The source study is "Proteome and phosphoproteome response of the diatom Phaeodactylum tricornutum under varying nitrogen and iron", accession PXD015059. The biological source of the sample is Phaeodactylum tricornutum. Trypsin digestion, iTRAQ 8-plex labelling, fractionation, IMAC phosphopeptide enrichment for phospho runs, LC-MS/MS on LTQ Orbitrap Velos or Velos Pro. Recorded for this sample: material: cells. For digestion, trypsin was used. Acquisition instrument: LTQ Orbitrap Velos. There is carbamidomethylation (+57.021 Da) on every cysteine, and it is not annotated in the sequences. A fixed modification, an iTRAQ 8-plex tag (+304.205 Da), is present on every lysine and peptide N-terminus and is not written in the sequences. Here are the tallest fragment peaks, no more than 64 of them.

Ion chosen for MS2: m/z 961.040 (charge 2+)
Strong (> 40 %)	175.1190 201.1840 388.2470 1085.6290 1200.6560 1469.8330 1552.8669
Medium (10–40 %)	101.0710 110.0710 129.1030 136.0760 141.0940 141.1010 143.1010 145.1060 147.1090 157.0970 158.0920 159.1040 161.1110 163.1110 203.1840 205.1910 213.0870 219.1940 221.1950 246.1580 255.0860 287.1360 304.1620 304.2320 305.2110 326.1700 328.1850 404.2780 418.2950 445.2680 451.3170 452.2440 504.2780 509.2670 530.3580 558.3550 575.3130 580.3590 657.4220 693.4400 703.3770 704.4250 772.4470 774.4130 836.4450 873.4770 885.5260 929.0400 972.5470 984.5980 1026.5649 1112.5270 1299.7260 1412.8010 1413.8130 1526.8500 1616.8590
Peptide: M(ox)GLVDLVVAQASLER
Probability: 99%
Other possibilities: none found
Modified residues: oxidation on M1
Molecular formula: C76[13C]7H145N22[15N]O26S
Theoretical neutral mass: 1920.0657 Da
Share of listed intensity explained: 51%
Bonds covered: 13 of 14
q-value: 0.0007
Protein match: enoyl-CoA hydratase (PTTT1_LOCUS37933, A0A8J9SSE8)
Location: 149-163
Measured neutral mass: 1920.065 Da
Order taken from the database: S12-L13
What each peak is: y1 +R 175.1190 | y2 +E 304.1620 | y4 +SL 504.2780 | y5 +A 575.3130 | y6 +Q 703.3770 | y7 +A 774.4130 | y8 +V 873.4770 | y9 +V 972.5470 | y10 +L 1085.6290 | y11 +D 1200.6560 | y12 +V 1299.7260 | y13 +L 1412.8010 | y14 +G 1469.8330 | b1 +M(ox) 452.2440 | b2 +G 509.2670 | b5 +LVD 836.4450 | y1-NH3 158.0920 | y2-NH3 287.1360 | b2-CH4SO 445.2680 | b3-CH4SO 558.3550 | b4-CH4SO 657.4220 | b5-CH4SO 772.4470 | b7-CH4SO 984.5980 | p-CH4SO^2 929.0400 | internal LVD 328.1850 | immonium Q 101.0710 | tag ion 305.2110 | y13 13C 1413.8130